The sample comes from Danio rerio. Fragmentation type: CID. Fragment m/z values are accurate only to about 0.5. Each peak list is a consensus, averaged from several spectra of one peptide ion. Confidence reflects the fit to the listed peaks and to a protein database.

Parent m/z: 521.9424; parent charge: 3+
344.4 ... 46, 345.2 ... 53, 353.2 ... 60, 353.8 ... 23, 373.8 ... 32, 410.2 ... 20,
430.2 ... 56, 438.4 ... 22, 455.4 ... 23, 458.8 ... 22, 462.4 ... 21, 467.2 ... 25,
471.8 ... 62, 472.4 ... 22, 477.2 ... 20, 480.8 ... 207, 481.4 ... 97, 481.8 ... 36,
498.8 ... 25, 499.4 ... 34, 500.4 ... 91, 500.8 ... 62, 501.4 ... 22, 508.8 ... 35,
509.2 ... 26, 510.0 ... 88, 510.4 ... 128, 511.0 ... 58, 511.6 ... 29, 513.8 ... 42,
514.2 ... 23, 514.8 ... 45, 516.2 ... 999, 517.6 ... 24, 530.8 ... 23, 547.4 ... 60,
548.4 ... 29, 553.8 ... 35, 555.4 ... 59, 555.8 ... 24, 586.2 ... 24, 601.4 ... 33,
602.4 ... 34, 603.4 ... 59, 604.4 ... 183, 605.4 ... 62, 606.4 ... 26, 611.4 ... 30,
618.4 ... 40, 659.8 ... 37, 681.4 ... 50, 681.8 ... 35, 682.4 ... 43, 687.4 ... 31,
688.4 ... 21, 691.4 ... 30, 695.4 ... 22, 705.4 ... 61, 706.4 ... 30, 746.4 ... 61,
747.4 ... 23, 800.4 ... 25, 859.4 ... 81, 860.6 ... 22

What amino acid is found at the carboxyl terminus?
Arginine (R)

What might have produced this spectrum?
IAAAQYQLTGSDVAR (confidence 99%)

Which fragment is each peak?
y(3) (345.2) | b(5) (455.4) | b(9)^2 (480.8) | b(10)-H2O^2 (500.4) | parent-H2O^3 (516.2) | y(5) (547.4) | y(5) M+1 (548.4) | y(6) (604.4) | y(6) M+1 (605.4) | b(6) (618.4) | y(7) (705.4) | y(7) M+1 (706.4) | b(7) (746.4) | b(7) M+1 (747.4) | b(8) (859.4) | b(8) M+1 (860.6)

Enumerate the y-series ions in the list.
y3, y5, y6 and y7.

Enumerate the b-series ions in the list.
b5, b6, b7, b8 and b9.